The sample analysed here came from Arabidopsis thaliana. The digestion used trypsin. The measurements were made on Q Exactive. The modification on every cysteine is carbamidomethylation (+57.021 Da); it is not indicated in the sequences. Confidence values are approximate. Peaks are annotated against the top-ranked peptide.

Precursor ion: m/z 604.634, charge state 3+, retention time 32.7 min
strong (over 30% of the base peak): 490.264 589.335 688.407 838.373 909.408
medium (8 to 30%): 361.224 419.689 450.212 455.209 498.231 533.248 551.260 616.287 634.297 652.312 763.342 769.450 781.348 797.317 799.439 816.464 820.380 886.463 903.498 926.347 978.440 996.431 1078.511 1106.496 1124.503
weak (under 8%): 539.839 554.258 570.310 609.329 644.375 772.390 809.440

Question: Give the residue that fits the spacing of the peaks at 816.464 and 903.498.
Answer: Difference 87.034, in line with serine (S) (residue mass 87.032).

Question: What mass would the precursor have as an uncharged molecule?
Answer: M = (m/z − 1.00728) × 3 = 1810.880 Da.

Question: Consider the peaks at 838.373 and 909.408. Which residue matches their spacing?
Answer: They sit 71.035 apart, and that matches alanine (A) (residue mass 71.037).

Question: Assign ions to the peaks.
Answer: {"361.224": "y3 +SVR", "490.264": "y4 +E", "589.335": "y5 +V", "688.407": "y6 +V", "816.464": "y7 +Q", "903.498": "y8 +S", "450.212": "b4", "551.260": "b5 +T", "652.312": "b6 +T", "781.348": "b7 +E", "838.373": "b8 +G", "419.689": "b8 2+", "909.408": "b9 +A", "455.209": "b9 2+", "996.431": "b10 +S", "1124.503": "b11 +Q", "799.439": "y7-NH3", "886.463": "y8-NH3", "772.390": "y15-H2O 2+", "533.248": "b5-H2O", "634.297": "b6-H2O", "763.342": "b7-H2O", "978.440": "b10-H2O", "1106.496": "b11-H2O"}

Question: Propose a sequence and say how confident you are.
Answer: [+42.0106]-AHAQTTEGASQVVESVR [0.99]

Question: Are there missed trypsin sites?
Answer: Missed sites: 0.

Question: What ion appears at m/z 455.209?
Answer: Ion: b9 2+. m/z: 455.209. Corresponds to the first 9 residues (AHAQTTEGA), charge 2+.

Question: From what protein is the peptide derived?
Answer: DNA-directed RNA polymerase subunit (AXX17_At3g52240, A0A178V7U2), residues 356 to 372 (not unique: other genes encoding it, 2).

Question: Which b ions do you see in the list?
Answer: b4, b5, b6, b7, b8, b9, b10 and b11.